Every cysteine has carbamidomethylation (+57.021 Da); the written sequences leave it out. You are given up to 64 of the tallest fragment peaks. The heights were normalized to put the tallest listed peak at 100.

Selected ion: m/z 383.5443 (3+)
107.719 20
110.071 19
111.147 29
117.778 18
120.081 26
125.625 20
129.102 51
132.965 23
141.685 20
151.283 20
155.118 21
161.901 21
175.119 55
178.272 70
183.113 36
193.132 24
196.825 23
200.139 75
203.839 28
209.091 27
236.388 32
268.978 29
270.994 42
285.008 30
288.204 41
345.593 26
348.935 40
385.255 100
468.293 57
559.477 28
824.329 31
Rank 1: NLLNKT[Phospho]PLR (secure)
Theoretical neutral mass: 1147.6115 Da
Error: -0.3 ppm
Order not shown by the fragments: N1-T6
Fragment annotation:
107.719 20 n/a
110.071 19 n/a
111.147 29 n/a
117.778 18 n/a
120.081 26 n/a
125.625 20 n/a
129.102 51 n/a
132.965 23 n/a
141.685 20 n/a
151.283 20 n/a
155.118 21 n/a
161.901 21 n/a
175.119 55 y1
178.272 70 n/a
183.113 36 n/a
193.132 24 y3^2
196.825 23 n/a
200.139 75 a2
203.839 28 n/a
209.091 27 n/a
236.388 32 n/a
268.978 29 n/a
270.994 42 n/a
285.008 30 n/a
288.204 41 y2
345.593 26 n/a
348.935 40 n/a
385.255 100 y3
468.293 57 y4-H3PO4
559.477 28 n/a
824.329 31 n/a

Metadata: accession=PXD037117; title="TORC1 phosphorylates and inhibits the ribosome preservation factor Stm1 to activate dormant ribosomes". Species listed for the study: Saccharomyces cerevisiae and Homo sapiens. Sample details: extract: phosphopeptides (Fe(III)-IMAC enrichment). Mass spectrometer used: Orbitrap Fusion Lumos.